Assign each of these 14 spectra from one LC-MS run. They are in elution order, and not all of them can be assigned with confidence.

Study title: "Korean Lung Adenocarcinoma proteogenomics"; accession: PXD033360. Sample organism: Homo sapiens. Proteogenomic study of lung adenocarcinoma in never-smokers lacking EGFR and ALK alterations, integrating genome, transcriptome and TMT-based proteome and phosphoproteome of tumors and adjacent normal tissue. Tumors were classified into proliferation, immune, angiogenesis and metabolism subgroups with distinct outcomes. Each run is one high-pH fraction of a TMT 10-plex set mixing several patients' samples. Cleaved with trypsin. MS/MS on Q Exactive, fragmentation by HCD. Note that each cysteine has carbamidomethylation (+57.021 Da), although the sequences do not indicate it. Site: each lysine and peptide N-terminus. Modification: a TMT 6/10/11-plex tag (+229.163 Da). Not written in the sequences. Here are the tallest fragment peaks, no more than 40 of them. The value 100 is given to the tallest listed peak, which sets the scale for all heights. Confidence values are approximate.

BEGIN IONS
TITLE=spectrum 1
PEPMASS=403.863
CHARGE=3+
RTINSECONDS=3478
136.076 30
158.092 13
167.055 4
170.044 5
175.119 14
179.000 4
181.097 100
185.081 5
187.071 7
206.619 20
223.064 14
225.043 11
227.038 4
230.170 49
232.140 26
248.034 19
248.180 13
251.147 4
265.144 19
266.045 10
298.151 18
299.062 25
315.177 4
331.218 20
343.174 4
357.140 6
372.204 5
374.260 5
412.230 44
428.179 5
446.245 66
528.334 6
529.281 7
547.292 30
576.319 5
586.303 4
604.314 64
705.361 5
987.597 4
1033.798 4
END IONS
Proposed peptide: TDTGEPM(ox)GR picked at isotope +1
Probability correct: 80%
Competing matches: TDTGEP(ox)MGR picked at isotope +1 [10%]
The peaks do not settle the modification site.
Species: Homo sapiens
Fragment ions for the leading candidate:
| m/z | ion |
|---|---|
| 446.245 | b2 |
| 604.314 | b4 |
| 230.170 | cleaved tag |
| 412.230 | y4-CH4SO |
| 547.292 | b3 |
| 232.140 | y2 |
| 331.218 | b1 |
| 175.119 | y1 |
| 158.092 | y1-NH3 |
| 529.281 | b3-H2O |
| 576.319 | a4 |
| 315.177 | y3-CH4SO |
| 586.303 | b4-H2O |

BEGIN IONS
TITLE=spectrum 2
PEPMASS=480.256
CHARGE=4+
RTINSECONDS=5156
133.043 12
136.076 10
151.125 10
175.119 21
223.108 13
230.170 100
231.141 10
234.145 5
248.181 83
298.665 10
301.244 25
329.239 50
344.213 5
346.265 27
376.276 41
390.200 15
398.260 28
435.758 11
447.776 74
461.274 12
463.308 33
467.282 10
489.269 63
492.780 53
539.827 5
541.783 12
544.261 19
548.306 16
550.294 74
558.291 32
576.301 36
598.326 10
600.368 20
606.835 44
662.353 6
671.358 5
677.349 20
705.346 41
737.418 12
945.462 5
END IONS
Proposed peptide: VCSELDNNRHSK picked at isotope +1
Probability correct: 99%
Elemental formula: C73[13C]8H135N23[15N]2O26S
Species: Homo sapiens
Fragment ions:
| m/z | ion |
|---|---|
| 230.170 | cleaved tag |
| 550.294 | y7++ |
| 489.269 | b2 |
| 492.780 | y6++ |
| 329.239 | b1 |
| 606.835 | y8++ |
| 705.346 | b4 |
| 376.276 | y1 |
| 576.301 | b3 |
| 463.308 | y2 |
| 558.291 | b3-H2O |
| 301.244 | a1 |
| 677.349 | a4 |
| 600.368 | y3 |
| 548.306 | a3 |
| 461.274 | a2 |
| 541.783 | y7-NH3++ |
| 133.043 | imm(C(cam)) |
| 435.758 | y5++ |
| 598.326 | y8-NH3++ |
| 662.353 | y9-H2O++ |
| 671.358 | y9++ |

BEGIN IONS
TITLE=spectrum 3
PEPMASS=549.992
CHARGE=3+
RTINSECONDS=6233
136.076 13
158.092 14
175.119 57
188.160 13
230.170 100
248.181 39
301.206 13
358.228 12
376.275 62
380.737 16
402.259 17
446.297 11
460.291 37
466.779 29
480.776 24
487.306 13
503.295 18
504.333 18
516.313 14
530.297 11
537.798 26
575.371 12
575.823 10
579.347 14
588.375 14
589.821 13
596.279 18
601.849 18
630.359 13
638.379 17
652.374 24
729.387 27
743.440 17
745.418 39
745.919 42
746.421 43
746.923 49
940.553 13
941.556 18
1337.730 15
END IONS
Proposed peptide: GAFGKPQ(deam)GTVAR
Probability correct: 95%
Elemental formula: C68[13C]8H124N18[15N]2O20
Fragment ions:
| m/z | ion |
|---|---|
| 230.170 | cleaved tag |
| 175.119 | y1 |
| 460.291 | b5++ |
| 729.387 | y7 |
| 652.374 | b9++ |
| 503.295 | y5 |
| 601.849 | b8++ |
| 158.092 | y1-NH3 |
| 358.228 | b2 |

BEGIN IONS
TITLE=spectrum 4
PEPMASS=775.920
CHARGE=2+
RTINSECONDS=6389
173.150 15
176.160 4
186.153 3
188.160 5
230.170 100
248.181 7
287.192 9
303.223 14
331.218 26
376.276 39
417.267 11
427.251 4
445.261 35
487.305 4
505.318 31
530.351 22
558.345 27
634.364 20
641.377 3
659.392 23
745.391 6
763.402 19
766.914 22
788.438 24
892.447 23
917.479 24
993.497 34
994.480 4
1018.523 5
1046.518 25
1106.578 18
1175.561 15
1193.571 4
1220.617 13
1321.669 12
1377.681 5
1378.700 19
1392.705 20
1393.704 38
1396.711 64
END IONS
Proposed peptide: TNLTEEEEK
Probability correct: 99%
Elemental formula: C60[13C]8H113N13[15N]2O25
Species: Homo sapiens
Termini: one end was not made by the enzyme
Fragment ions:
| m/z | ion |
|---|---|
| 230.170 | cleaved tag |
| 376.276 | y1 |
| 445.261 | b2 |
| 993.497 | y6 |
| 505.318 | y2 |
| 558.345 | b3 |
| 331.218 | b1 |
| 1046.518 | b7 |
| 917.479 | b6 |
| 788.438 | b5 |
| 659.392 | b4 |
| 892.447 | y5 |
| 766.914 | precursor-H2O++ |
| 530.351 | a3 |
| 634.364 | y3 |
| 763.402 | y4 |
| 1106.578 | y7 |
| 1175.561 | b8 |
| 303.223 | a1 |
| 1220.617 | y8 |
| 417.267 | a2 |
| 745.391 | y4-H2O |
| 1018.523 | a7 |
| 427.251 | b2-H2O |
| 487.305 | y2-H2O |
| 641.377 | b4-H2O |

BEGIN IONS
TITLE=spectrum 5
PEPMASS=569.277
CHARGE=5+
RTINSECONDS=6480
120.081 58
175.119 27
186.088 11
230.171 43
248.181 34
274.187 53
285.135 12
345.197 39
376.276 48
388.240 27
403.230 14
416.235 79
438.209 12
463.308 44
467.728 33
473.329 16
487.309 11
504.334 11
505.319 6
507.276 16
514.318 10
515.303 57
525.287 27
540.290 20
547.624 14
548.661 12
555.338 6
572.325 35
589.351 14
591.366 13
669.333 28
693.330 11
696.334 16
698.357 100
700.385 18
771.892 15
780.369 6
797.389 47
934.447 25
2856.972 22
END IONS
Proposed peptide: DAVGQPPRETDFM(ox)AFHQEHEVR picked at isotope +1
Probability correct: 99%
Elemental formula: C120[13C]4H186N35[15N]O39S
Species: Homo sapiens
Fragment ions:
| m/z | ion |
|---|---|
| 698.357 | b11++ |
| 416.235 | b2 |
| 120.081 | imm(F) |
| 515.303 | b3 |
| 274.187 | y2 |
| 797.389 | y6 |
| 230.171 | cleaved tag |
| 345.197 | b1 |
| 572.325 | b4 |
| 467.728 | y7++ |
| 669.333 | y5 |
| 175.119 | y1 |
| 388.240 | a2 |
| 934.447 | y7 |
| 540.290 | y4 |
| 700.385 | b5 |
| 696.334 | internal PPRETD |
| 771.892 | b12++ |
| 403.230 | y3 |
| 285.135 | internal FH |
| 487.309 | a3 |
| 186.088 | internal GQ |
| 780.369 | y6-NH3 |

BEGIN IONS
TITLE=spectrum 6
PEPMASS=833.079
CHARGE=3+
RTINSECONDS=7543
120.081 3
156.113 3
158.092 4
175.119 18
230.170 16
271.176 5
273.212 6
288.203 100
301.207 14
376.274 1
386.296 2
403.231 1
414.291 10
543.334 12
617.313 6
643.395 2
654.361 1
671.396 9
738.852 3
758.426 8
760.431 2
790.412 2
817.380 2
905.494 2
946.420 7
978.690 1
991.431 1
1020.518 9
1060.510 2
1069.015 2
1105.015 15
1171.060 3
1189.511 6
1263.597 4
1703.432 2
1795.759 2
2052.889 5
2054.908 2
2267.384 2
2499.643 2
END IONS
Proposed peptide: AIEQSFDQDESGNRTSVDLR picked at isotope +1
Probability correct: 99%
Elemental formula: C100[13C]4H167N30[15N]O40
Species: Homo sapiens
Fragment ions:
| m/z | ion |
|---|---|
| 288.203 | y2 |
| 175.119 | y1 |
| 230.170 | cleaved tag |
| 1105.015 | b18++ |
| 301.207 | b1 |
| 543.334 | b3 |
| 414.291 | b2 |
| 1020.518 | b7 |
| 671.396 | b4 |
| 758.426 | b5 |
| 273.212 | a1 |
| 617.313 | y11++ |
| 271.176 | y2-NH3 |
| 158.092 | y1-NH3 |
| 1263.597 | b9 |
| 120.081 | imm(F) |
| 738.852 | y13++ |
| 643.395 | a4 |
| 386.296 | a2 |
| 905.494 | b6 |
| 403.231 | y3 |
| 654.361 | b4-NH3 |

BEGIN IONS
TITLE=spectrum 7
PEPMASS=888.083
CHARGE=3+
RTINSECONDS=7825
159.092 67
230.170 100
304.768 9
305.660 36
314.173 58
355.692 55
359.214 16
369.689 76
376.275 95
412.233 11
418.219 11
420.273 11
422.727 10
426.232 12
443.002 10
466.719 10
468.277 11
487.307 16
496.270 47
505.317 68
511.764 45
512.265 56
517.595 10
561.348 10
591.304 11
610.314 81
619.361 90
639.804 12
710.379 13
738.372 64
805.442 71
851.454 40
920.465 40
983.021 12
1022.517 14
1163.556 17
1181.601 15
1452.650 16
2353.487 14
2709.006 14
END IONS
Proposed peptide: EHNQLNGWSSDENDWNEK picked at isotope +2
Probability correct: 98%
Elemental formula: C108[13C]8H168N30[15N]2O40
Species: Homo sapiens
Fragment ions:
| m/z | ion |
|---|---|
| 230.170 | cleaved tag |
| 376.275 | y1 |
| 619.361 | y3 |
| 610.314 | b3 |
| 369.689 | b4++ |
| 805.442 | y4 |
| 505.317 | y2 |
| 159.092 | imm(W) |
| 738.372 | b4 |
| 512.265 | b7++ 13C |
| 496.270 | b2 |
| 511.764 | b7++ |
| 851.454 | b5 |
| 920.465 | y5 |
| 305.660 | b3++ |
| 1163.556 | y7 |
| 487.307 | y2-H2O |
| 1452.650 | y10 |
| 359.214 | b1 |
| 1022.517 | b7 |
| 710.379 | a4 |
| 426.232 | b5++ |
| 468.277 | a2 |

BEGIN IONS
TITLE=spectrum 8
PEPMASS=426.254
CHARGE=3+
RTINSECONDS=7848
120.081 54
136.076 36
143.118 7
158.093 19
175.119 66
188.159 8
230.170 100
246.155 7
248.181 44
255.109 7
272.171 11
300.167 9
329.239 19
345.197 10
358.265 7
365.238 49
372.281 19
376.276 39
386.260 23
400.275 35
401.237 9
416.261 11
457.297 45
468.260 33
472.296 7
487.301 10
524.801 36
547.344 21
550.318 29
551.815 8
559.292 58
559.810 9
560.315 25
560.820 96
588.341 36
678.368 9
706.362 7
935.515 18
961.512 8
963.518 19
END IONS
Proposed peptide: GVAMVTAVAAR picked at isotope +2
Probability correct: 98%
Elemental formula: C52[13C]4H100N15[15N]O15S
Species: Homo sapiens
Fragment ions:
| m/z | ion |
|---|---|
| 230.170 | cleaved tag |
| 175.119 | y1 |
| 457.297 | b3 |
| 588.341 | b4 |
| 386.260 | b2 |
| 158.093 | y1-NH3 |
| 416.261 | y4 |
| 487.301 | y5 |
| 300.167 | y3-NH3 |
| 246.155 | y2 |
| 358.265 | a2 |

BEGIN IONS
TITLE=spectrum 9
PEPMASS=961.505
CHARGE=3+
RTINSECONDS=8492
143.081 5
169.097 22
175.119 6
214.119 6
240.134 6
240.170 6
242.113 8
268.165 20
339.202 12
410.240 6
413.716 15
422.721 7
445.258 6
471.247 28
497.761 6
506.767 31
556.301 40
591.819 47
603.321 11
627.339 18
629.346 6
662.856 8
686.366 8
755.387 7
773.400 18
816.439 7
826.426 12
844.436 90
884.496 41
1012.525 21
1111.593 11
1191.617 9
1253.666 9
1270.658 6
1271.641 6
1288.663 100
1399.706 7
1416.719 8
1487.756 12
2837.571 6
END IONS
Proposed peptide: ASGPSGSAPAVAAAAAQPGSYPALSAQAAR
Probability correct: 99%
Elemental formula: C121[13C]4H201N36[15N]O41
Species: Homo sapiens
Termini: one end was not made by the enzyme
Fragment ions:
| m/z | ion |
|---|---|
| 1288.663 | y13 |
| 844.436 | b8 |
| 884.496 | y9 |
| 169.097 | internal AP |
| 1012.525 | b10 |
| 268.165 | internal PAV |
| 773.400 | b7 |
| 1487.756 | y15 |
| 339.202 | internal APAV |
| 826.426 | b8-H2O |
| 1111.593 | b11 |
| 603.321 | y6 |
| 1191.617 | y12 |
| 1253.666 | b13 |
| 1416.719 | y14 |
| 686.366 | b6 |
| 242.113 | internal SGP |
| 755.387 | b7-H2O |
| 1399.706 | y14-NH3 |
| 816.439 | a8 |
| 214.119 | internal AAA |
| 1271.641 | y13-NH3 |
| 629.346 | b5 |
| 175.119 | y1 |
| 240.134 | internal APA |
| 1270.658 | y13-H2O |
| 445.258 | b3 |
| 410.240 | internal PAVAA |
| 143.081 | internal AA |

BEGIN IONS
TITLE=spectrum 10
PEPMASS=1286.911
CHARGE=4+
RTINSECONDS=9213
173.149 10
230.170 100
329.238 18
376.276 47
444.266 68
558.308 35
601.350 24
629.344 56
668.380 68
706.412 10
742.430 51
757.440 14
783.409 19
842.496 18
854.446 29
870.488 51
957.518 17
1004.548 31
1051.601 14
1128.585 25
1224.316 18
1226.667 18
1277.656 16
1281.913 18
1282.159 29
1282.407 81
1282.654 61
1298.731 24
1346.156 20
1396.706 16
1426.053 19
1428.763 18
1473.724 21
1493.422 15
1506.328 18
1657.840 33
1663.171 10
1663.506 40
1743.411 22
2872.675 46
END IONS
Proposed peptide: VDNALQSGNSQESVTEQDSKDSTYSLSSTLTLSKADYEK picked at isotope +2
Probability correct: 85%
Elemental formula: C207[13C]16H361N51[15N]4O82
Fragment ions:
| m/z | ion |
|---|---|
| 230.170 | cleaved tag |
| 1282.407 | precursor-NH3++++ 13C |
| 444.266 | b2 |
| 668.380 | y3 |
| 1282.654 | precursor-NH3++++ 13C2 |
| 629.344 | b4 |
| 870.488 | b6 |
| 742.430 | b5 |
| 376.276 | y1 |
| 558.308 | b3 |
| 1004.548 | y21+++ |
| 1282.159 | precursor-NH3++++ |
| 854.446 | y5 |
| 1128.585 | b9 |
| 601.350 | a4 |
| 1298.731 | y7 |
| 1346.156 | b21++ |
| 783.409 | y4 |
| 329.238 | b1 |
| 842.496 | a6 |
| 1506.328 | y21++ |
| 1224.316 | y27+++ |
| 1281.913 | precursor-H2O++++ |
| 1226.667 | y18++ |
| 957.518 | b7 |
| 706.412 | y8++ |

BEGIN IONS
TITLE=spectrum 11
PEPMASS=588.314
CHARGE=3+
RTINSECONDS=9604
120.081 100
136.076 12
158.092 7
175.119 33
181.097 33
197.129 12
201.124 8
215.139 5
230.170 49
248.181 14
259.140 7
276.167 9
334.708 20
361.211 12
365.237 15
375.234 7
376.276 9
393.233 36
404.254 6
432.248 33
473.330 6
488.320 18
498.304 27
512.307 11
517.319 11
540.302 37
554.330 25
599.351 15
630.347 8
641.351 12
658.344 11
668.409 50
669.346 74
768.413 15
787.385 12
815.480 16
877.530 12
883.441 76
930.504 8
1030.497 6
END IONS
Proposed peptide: YFEVDFPM(ox)IVTR picked at isotope +1
Probability correct: 85%
Competing matches: YFEVDFP(ox)MIVTR picked at isotope +1 [5%]
The peaks do not settle the modification site.
Elemental formula: C80[13C]4H125N16[15N]O22S
Species: Homo sapiens
Fragment ions for the leading candidate:
| m/z | ion |
|---|---|
| 120.081 | imm(F) |
| 883.441 | b5 |
| 669.346 | b3 |
| 668.409 | y6-CH4SO |
| 230.170 | cleaved tag |
| 540.302 | b2 |
| 393.233 | b1 |
| 175.119 | y1 |
| 488.320 | y4 |
| 815.480 | y7-CH4SO |
| 365.237 | a1 |
| 768.413 | b4 |
| 136.076 | imm(Y) |
| 641.351 | a3 |
| 512.307 | a2 |
| 276.167 | y2 |
| 930.504 | y8-CH4SO |
| 201.124 | internal VT |
| 158.092 | y1-NH3 |
| 259.140 | y2-NH3 |
| 375.234 | y3 |

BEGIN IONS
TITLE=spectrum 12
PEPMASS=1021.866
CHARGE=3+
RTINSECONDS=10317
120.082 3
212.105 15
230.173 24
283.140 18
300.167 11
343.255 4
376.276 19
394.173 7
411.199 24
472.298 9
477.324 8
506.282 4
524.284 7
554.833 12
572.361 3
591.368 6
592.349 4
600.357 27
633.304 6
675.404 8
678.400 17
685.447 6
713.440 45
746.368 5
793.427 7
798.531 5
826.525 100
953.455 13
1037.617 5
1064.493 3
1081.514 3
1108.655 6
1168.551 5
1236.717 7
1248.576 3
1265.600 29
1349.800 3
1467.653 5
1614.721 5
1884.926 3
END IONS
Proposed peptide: LEQILPNAQLVFSDPSQCDSNTK picked at isotope +1
Probability correct: 99%
Elemental formula: C127[13C]8H218N32[15N]2O44S
Species: Homo sapiens
Fragment ions:
| m/z | ion |
|---|---|
| 826.525 | b5 |
| 713.440 | b4 |
| 1265.600 | y9 |
| 600.357 | b3 |
| 411.199 | internal PNAQ |
| 230.173 | cleaved tag |
| 376.276 | y1 |
| 283.140 | internal PNA |
| 678.400 | y4 |
| 212.105 | internal PN |
| 953.455 | y6 |
| 472.298 | b2 |
| 477.324 | y2 |
| 793.427 | y5 |
| 1236.717 | b9 |
| 524.284 | internal PNAQL |
| 1108.655 | b8 |
| 591.368 | y3 |
| 685.447 | a4 |
| 633.304 | y9++ |
| 1037.617 | b7 |
| 1168.551 | y8 |
| 798.531 | a5 |
| 1614.721 | y12 |
| 1467.653 | y11 |
| 343.255 | b1 |
| 120.082 | imm(F) |
| 572.361 | a3 |
| 1248.576 | y9-NH3 |
| 1349.800 | b10 |
| 1081.514 | y7 |
| 1064.493 | y7-NH3 |

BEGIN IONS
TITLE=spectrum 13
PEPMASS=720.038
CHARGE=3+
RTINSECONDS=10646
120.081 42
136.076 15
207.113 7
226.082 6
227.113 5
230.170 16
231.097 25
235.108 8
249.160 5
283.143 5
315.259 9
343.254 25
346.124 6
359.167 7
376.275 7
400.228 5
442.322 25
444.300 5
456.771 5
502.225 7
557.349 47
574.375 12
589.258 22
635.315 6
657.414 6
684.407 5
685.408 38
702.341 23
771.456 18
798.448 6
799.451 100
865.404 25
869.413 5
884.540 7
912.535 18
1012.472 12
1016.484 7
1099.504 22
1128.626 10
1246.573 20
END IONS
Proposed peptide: LVDQNIFSFYLSRDPD
Probability correct: 99%
Elemental formula: C96[13C]4H149N22[15N]O30
Species: Homo sapiens
Termini: one end was not made by the enzyme
Fragment ions:
| m/z | ion |
|---|---|
| 799.451 | b5 |
| 557.349 | b3 |
| 120.081 | imm(F) |
| 685.408 | b4 |
| 865.404 | y7 |
| 343.254 | b1 |
| 231.097 | y2 |
| 442.322 | b2 |
| 702.341 | y6 |
| 1099.504 | y9 |
| 589.258 | y5 |
| 1246.573 | y10 |
| 771.456 | a5 |
| 912.535 | b6 |
| 230.170 | cleaved tag |
| 136.076 | imm(Y) |
| 1012.472 | y8 |
| 1128.626 | b8-H2O |
| 315.259 | a1 |
| 235.108 | internal FS |
| 207.113 | internal FS-CO |
| 884.540 | a6 |
| 502.225 | y4 |
| 359.167 | internal SRD |
| 657.414 | a4 |
| 346.124 | y3 |

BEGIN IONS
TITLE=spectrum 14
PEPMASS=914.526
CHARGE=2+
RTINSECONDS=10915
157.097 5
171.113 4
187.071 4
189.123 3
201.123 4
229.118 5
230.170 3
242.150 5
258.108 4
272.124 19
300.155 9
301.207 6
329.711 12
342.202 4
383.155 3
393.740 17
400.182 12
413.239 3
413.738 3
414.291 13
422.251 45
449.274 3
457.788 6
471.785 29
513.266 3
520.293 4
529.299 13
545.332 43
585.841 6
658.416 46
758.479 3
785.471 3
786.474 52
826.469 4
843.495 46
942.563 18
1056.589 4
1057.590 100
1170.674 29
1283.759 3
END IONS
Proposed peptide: ALMLQGVDLLADAVAV
Probability correct: 99%
Elemental formula: C79[13C]4H143N18[15N]O24S
Species: Homo sapiens
Termini: one end was not made by the enzyme
Fragment ions:
| m/z | ion |
|---|---|
| 1057.590 | b8 |
| 786.474 | b5 |
| 658.416 | b4 |
| 843.495 | b6 |
| 545.332 | b3 |
| 1170.674 | b9 |
| 272.124 | internal GVD |
| 942.563 | b7 |
| 414.291 | b2 |
| 400.182 | internal QGVD |
| 300.155 | internal LAD |
| 301.207 | b1 |
| 229.118 | internal DL |
| 242.150 | internal LQ |
| 157.097 | internal GV |
| 187.071 | internal AD |
| 342.202 | internal DLL |
| 826.469 | b6-NH3 |
| 171.113 | y2-H2O |
| 258.108 | internal ADA |
| 201.123 | internal DL-CO |
| 1283.759 | b10 |
| 758.479 | a5 |
| 413.239 | internal DLLA |
| 189.123 | y2 |
| 230.170 | cleaved tag |